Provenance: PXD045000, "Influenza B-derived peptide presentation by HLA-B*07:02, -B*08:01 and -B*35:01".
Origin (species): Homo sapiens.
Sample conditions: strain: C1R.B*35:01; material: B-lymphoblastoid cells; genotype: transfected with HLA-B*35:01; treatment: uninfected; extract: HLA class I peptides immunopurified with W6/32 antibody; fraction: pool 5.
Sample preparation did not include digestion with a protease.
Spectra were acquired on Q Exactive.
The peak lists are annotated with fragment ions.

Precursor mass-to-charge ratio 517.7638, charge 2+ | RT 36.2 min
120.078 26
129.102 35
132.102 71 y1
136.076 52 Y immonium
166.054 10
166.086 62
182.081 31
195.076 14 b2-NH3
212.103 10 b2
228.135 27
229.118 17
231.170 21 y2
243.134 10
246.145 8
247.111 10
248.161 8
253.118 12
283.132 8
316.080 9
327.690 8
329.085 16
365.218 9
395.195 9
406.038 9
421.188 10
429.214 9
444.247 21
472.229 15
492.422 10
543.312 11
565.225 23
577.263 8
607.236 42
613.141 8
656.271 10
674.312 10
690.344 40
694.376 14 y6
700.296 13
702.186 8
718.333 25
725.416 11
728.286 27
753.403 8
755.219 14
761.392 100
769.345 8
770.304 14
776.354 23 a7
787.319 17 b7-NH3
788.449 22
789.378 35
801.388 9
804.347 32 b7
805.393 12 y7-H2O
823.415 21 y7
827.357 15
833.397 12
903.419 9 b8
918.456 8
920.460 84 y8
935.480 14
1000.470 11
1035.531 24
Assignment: NPEDKGYVL, near certain
Formula: C46H71N11O16; Error: +4.8 ppm; Backbone bonds with an ion: 5 of 8; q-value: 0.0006; Neutral mass: 1033.513 Da